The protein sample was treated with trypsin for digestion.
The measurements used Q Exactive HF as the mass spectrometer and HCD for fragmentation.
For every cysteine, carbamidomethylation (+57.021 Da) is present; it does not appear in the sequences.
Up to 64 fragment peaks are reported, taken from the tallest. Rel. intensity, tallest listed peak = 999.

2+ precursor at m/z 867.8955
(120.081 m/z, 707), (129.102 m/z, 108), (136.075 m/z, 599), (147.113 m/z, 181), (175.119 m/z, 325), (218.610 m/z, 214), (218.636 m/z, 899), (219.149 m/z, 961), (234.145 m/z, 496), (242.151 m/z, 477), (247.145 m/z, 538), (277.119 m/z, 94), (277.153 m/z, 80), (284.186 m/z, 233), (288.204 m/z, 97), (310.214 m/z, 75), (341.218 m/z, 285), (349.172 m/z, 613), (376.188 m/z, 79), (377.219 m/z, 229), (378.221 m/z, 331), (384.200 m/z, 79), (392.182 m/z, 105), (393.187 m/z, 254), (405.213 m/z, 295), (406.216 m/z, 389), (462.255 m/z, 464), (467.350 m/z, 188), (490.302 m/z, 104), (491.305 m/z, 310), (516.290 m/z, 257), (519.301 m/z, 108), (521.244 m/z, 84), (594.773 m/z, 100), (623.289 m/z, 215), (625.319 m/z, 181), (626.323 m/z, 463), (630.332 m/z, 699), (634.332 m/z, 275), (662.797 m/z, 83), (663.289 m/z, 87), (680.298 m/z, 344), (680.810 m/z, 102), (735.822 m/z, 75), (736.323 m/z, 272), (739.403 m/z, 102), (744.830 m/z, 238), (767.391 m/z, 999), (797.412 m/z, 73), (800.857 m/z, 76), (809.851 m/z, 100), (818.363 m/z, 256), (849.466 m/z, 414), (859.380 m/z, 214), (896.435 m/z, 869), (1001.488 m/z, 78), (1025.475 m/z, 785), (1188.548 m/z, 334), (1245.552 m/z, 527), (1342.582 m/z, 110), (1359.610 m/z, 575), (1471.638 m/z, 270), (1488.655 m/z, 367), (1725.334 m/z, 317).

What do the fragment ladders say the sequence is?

The precursor at m/z 867.8955, charge 2+, has a neutral mass of 1733.776 Da.

The y-ion series, read from the C-terminus, with a start of 19.018 (water plus a proton):
y1 175.119: +156.101 = R
y2 288.204: +113.085 = L/I
y4 516.290: +228.086 = possibly M + P, or N + N (order not shown)
y5 630.332: +114.042 = N
y6 767.391: +137.059 = H
y7 896.435: +129.044 = E
y8 1025.475: +129.040 = E
y9 1188.548: +163.073 = Y
y10 1245.552: +57.004 = G
y11 1359.610: +114.058 = N
y12 1488.655: +129.045 = E
The gap from the last y ion to the whole peptide (MH+) is 246.13, which corresponds to possibly F + V (order not shown)

b series, N-terminal end first, starting from the mass of a proton (1.007):
b2 247.145: +246.138 = possibly F + V (order not shown)
b3 376.188: +129.043 = E

What the steps support is <gap 246.138>ENGYEEHN<gap 228.086>LR; they leave the rest open. Mass does not tell L from I, so L stands for either.

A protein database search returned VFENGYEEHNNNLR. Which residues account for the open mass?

- VF: calculated 246.137, observed 246.138
- NN: calculated 228.086, observed 228.086
Whole peptide: calculated 1733.776 Da, measured 1733.776.

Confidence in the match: 0.99
Ion assignments:
- 120.081: immonium F
- 136.075: immonium Y
- 175.119: y1
- 219.149: a2
- 247.145: b2
- 277.119: FE internal
- 288.204: y2
- 376.188: b3
- 516.290: y4
- 594.773: y9++
- 623.289: y10++
- 630.332: y5
- 680.298: y11++
- 735.822: y12-H2O++
- 736.323: y12-NH3++
- 744.830: y12++
- 767.391: y6
- 809.851: y13-NH3++
- 818.363: y13++
- 859.380: prec-NH3++
- 896.435: y7
- 1025.475: y8
- 1188.548: y9
- 1245.552: y10
- 1342.582: y11-NH3
- 1359.610: y11
- 1471.638: y12-NH3
- 1488.655: y12